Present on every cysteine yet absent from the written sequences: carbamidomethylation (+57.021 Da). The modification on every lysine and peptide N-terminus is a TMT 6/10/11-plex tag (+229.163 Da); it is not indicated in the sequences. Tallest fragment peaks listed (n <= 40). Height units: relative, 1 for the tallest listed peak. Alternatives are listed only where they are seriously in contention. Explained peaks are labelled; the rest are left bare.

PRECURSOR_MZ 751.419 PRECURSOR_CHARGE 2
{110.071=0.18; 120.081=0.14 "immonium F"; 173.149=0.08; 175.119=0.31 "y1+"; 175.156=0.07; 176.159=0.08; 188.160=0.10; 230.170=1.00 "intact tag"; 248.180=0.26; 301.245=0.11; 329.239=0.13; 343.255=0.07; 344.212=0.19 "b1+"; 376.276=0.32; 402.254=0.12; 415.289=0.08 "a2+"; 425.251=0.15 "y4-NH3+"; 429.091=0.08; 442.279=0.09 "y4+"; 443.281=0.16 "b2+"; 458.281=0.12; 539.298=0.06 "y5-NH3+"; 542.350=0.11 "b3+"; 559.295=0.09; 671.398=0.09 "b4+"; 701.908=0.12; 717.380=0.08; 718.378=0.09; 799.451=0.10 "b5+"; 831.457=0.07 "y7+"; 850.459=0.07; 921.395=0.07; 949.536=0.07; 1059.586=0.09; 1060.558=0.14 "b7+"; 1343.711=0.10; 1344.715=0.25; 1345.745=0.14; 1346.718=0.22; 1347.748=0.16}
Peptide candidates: {"NVVEQFNPGLR": "secure"}
Modifications: only the fixed ones
Elemental formula: C64[13C]4H109N18[15N]O19
Bond coverage: 7 of 10
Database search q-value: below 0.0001
From protein: BAR/IMD domain-containing adapter protein 2-like 1 (Baiap2l1, Q3KR97)
Position in protein: 18-28
Observed mass: 1500.823 Da
Residues the ladder does not order: F6-N7, P8-L10

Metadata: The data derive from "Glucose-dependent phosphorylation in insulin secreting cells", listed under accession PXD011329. Species sampled: Rattus norvegicus. Conditions of this sample: strain: INS-1E; material: cell lysate; medium: Krebs-Ringer bicarbonate HEPES buffer; multiplexed conditions: high glucose 16.7 mM and low glucose 2.5 mM at 5, 30 and 60 min. Digestion protease: trypsin. Acquisition was done on LTQ Orbitrap Elite.